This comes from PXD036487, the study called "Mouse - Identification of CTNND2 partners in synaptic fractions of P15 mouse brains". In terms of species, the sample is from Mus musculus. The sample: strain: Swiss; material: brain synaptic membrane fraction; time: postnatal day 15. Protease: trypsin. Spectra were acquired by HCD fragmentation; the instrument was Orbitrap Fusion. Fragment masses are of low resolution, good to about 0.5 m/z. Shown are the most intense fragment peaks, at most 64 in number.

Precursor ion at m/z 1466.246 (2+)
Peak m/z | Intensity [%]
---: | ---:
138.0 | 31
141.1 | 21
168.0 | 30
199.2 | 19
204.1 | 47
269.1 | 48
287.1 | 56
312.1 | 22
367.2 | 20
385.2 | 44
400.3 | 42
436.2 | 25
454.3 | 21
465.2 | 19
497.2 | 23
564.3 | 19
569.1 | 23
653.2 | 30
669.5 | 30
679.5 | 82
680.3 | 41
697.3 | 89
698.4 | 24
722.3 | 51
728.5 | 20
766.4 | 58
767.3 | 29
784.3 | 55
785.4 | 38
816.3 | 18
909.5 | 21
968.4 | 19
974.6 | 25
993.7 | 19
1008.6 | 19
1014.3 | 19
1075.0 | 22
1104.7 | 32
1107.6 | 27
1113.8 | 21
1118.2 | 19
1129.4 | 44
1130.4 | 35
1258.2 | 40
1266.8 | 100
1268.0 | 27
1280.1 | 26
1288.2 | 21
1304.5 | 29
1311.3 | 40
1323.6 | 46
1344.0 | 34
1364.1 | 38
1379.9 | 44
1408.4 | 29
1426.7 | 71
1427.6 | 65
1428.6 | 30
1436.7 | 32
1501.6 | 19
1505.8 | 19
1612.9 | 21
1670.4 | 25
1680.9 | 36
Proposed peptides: {"GTQLPTVSPSPPVMIPTVPHTEYIEGSP": "90%"}
Mods: none | Share of listed intensity explained: 46% | Backbone bonds with an ion: 8 of 27 | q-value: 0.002 | Protein's organism: Mus musculus
Fragment annotation:
mz,ion
141.1,b2-H2O
269.1,b3-H2O
287.1,b3
400.3,b4
497.2,b5
669.5,a7
679.5,b7-H2O
680.3,b7-H2O M+1
697.3,b7
698.4,b7 M+1
766.4,b8-H2O
784.3,b8
968.4,b10
1075.0,y20^2
1118.2,y21^2
1129.4,y10
1130.4,y10 M+1
1266.8,y24^2
1323.6,y25^2
1426.7,y13
1427.6,y13 M+1
1505.8,b15